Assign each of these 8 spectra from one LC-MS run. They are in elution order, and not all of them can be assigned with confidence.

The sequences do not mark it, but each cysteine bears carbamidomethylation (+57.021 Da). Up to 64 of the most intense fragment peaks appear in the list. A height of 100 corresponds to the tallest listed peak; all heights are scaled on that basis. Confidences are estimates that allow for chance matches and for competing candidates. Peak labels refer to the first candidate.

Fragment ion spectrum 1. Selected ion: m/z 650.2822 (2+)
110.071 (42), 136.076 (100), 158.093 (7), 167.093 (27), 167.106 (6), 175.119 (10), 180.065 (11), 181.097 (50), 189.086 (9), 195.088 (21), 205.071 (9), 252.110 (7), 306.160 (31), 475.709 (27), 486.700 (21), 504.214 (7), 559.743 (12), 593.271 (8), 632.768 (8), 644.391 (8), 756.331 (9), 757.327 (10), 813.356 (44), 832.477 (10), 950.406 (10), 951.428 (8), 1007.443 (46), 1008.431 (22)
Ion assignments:
mz,ion
175.119,y1
306.160,y2
593.271,y5
756.331,y6
813.356,y7
950.406,y8
475.709,y8++
1007.443,y9
504.214,y9++
158.093,y1-NH3
559.743,y10-NH3++
167.093,internal GH-CO
195.088,internal GH
252.110,internal GHG
110.071,imm(H)
136.076,imm(Y)
Call: YQGHGYGTEMR picked at isotope +1
Probability correct: 99%
Share of listed intensity explained: 70% | Backbone bonds with an ion: 7 of 10 | Order taken from the database: Y1-Q2, G7-E9

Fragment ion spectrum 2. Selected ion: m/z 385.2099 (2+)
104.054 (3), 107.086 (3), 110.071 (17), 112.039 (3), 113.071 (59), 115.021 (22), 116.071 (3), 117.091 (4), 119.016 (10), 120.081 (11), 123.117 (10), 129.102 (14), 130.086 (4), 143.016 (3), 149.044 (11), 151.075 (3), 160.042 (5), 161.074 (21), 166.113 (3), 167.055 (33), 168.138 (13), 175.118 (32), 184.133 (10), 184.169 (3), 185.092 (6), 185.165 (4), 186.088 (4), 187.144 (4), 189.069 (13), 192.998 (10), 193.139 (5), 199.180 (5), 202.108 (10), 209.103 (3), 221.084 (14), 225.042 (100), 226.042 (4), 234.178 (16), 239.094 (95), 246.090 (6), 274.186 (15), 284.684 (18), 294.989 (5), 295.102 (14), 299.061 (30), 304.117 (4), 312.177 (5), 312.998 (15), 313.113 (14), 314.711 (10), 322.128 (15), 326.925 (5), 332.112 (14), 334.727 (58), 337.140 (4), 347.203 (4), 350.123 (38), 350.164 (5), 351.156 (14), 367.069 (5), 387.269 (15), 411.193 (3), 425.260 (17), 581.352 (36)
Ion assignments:
mz,ion
175.118,y1
312.177,y2
425.260,y3
581.352,y5
189.069,b2
246.090,b3
161.074,a2
104.054,imm(M)
110.071,imm(H)
Call: GMGVLHR
Probability correct: 65%

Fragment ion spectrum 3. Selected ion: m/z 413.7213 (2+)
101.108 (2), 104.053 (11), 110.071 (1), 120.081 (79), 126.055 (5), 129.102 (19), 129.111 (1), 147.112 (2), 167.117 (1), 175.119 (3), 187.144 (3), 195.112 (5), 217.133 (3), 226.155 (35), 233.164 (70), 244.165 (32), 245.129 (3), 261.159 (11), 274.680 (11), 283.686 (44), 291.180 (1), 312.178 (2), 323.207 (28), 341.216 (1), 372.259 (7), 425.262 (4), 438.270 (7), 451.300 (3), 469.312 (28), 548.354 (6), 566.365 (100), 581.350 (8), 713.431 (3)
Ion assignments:
mz,ion
175.119,y1
312.178,y2
425.262,y3
581.350,y5
291.180,y5++
104.053,imm(M)
110.071,imm(H)
Call: GGMGVLHR
Probability correct: 70%

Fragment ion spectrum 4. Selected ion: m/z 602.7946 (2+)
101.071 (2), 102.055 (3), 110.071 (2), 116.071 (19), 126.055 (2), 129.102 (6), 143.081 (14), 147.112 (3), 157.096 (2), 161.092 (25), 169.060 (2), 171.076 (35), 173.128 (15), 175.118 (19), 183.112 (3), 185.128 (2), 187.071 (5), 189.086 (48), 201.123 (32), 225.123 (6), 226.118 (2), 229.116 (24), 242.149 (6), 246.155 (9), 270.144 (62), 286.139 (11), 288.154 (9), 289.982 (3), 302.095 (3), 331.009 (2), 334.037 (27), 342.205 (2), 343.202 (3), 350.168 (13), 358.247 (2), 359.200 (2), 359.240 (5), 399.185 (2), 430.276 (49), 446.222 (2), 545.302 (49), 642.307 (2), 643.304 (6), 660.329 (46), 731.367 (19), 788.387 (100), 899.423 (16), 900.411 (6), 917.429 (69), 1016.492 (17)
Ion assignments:
mz,ion
175.118,y1
246.155,y2
359.240,y3
430.276,y4
545.302,y5
660.329,y6
731.367,y7
788.387,y8
917.429,y9
1016.492,y10
189.086,b2
288.154,b3
643.304,y6-NH3
899.423,y9-H2O
171.076,b2-H2O
270.144,b3-H2O
399.185,b4-H2O
161.092,a2
169.060,internal EG-H2O
173.128,internal TV-CO
183.112,internal TV-H2O
185.128,internal AL
187.071,internal EG
201.123,internal TV
229.116,internal VE
286.139,internal VEG
302.095,internal AN[Deamidated]D
102.055,imm(E)
Call: STVEGAN[Deamidated]DALAR
Probability correct: 99%
Precursor mass error: +1.2 ppm | Share of listed intensity explained: 84% | Backbone bonds with an ion: 10 of 11 | Order taken from the database: S1-T2

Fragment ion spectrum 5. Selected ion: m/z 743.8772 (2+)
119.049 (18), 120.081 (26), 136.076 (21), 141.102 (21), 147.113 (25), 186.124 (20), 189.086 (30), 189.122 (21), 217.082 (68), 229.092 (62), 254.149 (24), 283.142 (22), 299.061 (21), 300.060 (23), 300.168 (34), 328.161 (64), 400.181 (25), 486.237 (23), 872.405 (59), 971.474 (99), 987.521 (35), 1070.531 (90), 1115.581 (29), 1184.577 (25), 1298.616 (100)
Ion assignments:
mz,ion
189.122,y2
217.082,b2
872.405,b8
971.474,b9
486.237,b9++
1070.531,b10
1184.577,b12
1298.616,b13
400.181,y5-NH3
189.086,a2
229.092,internal GGN
328.161,internal VGGN
Call: SEVGDRVEVVGGNVA
Probability correct: 90%
Precursor mass error: -1.7 ppm | Share of listed intensity explained: 68% | Backbone bonds with an ion: 6 of 14 | Order taken from the database: S1-E2, V3-E8, V14-A15

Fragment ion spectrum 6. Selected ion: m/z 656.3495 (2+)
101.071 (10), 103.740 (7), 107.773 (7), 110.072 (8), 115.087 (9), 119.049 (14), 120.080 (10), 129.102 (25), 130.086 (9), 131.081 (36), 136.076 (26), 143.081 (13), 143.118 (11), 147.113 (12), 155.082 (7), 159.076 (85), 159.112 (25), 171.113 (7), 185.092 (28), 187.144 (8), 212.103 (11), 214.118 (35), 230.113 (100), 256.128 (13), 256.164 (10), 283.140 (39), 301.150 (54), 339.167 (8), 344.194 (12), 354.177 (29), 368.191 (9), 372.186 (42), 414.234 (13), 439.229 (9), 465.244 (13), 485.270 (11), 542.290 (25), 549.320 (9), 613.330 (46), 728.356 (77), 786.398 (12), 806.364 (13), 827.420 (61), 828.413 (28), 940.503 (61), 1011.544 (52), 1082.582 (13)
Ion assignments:
mz,ion
147.113,y1
414.234,y4
542.290,y6
613.330,y7
728.356,y8
940.503,y10
1011.544,y11
1082.582,y12
159.076,b2
230.113,b3
301.150,b4
372.186,b5
485.270,b6
827.420,b10
129.102,y1-H2O
130.086,y1-NH3
212.103,b3-H2O
283.140,b4-H2O
354.177,b5-H2O
131.081,a2
344.194,a5
115.087,internal AA-CO
143.081,internal AA
143.118,internal AV-CO
171.113,internal AV
214.118,internal AAA
256.164,internal AAL
339.167,internal AD[Dehydrated]AV
Call: SAAAALVDAGAD[Dehydrated]AVK
Probability correct: 85%
Precursor mass error: +1.1 ppm | Share of listed intensity explained: 78% | Backbone bonds with an ion: 11 of 14 | Order taken from the database: S1-A2, D12-V14

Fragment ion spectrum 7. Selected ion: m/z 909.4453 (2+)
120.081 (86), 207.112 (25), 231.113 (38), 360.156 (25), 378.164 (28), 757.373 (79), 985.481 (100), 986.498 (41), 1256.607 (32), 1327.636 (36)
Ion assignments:
mz,ion
757.373,y6
985.481,y8
1256.607,y11
1327.636,y12
378.164,b3
231.113,b2-H2O
360.156,b3-H2O
120.081,imm(F)
Call: FTELADGVVEPVEQ[Deamidated]QR
Probability correct: 45%
Lower-ranked matches: FTELADGVVEPVEQQ[Deamidated]R, 40%
The doubt is over which residue is modified.

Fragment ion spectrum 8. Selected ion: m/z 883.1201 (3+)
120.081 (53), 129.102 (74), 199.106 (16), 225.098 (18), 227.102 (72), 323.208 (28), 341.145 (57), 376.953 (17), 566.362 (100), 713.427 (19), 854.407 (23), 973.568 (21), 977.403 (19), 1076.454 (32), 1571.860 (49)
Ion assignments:
mz,ion
566.362,y5
713.427,y6
973.568,y8
1571.860,y14
977.403,b8
1076.454,b9
129.102,y1-H2O
199.106,internal PE-CO
227.102,internal PE
120.081,imm(F)
Call: GCKPCICTVPEVSSVFIFPPKPK
Probability correct: 60%

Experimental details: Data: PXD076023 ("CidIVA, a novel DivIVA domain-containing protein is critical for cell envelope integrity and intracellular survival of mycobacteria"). Proteolysis was carried out with trypsin. The instrument in this experiment was orbitrap; ions were fragmented by HCD.